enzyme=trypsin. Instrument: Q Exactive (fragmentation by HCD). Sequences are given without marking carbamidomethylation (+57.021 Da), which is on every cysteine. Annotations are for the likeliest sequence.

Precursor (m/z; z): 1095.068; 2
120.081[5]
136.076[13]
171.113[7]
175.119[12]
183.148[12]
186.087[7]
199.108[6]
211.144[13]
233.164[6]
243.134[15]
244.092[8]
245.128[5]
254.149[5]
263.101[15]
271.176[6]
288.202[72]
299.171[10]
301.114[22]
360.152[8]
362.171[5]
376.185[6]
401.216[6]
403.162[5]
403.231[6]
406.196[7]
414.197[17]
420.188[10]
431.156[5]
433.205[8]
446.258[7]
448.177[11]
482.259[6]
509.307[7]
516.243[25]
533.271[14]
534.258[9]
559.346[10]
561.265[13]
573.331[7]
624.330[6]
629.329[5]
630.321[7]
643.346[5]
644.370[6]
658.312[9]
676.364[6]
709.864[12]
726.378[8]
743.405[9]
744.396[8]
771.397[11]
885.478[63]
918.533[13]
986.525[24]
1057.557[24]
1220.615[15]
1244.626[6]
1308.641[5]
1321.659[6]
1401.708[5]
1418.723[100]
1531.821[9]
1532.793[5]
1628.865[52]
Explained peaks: y1 +R = 175.119, y2 +L = 288.202, y3 +D = 403.231, y5 +GL = 573.331, y6 +A = 644.370, y9 +PGS = 885.478, y10 +T = 986.525, y11 +A = 1057.557, y12 +Y = 1220.615, y13 +T = 1321.659, y14 +P = 1418.723, y14²⁺ = 709.864, y15 +L = 1531.821, y16 +P = 1628.865, b2 +IG = 171.113, b3 +Q = 299.171, b4 +D = 414.197, b5 +F = 561.265, b6 +P = 658.312, b7 +L = 771.397, b13 = 1401.708, a3 = 271.176, a5 = 533.271, a6 = 630.321, a7 = 743.405, int PL-CO = 183.148, int GQ = 186.087, int PT = 199.108, int PL = 211.144, int QD = 244.092, int FP = 245.128, int DF = 263.101, int GQD = 301.114, int DFP = 360.152, int PTY = 362.171, int PTYA = 433.205, int PTYAT = 534.258, int PLPTYA = 643.346, imm(F) = 120.081, imm(Y) = 136.076
Interpretation: IGQDFPLPTYATPGSAGLDLR
Probability: 0.99
Formula: C99H153N25O31
Monoisotopic mass: 2188.1164 Da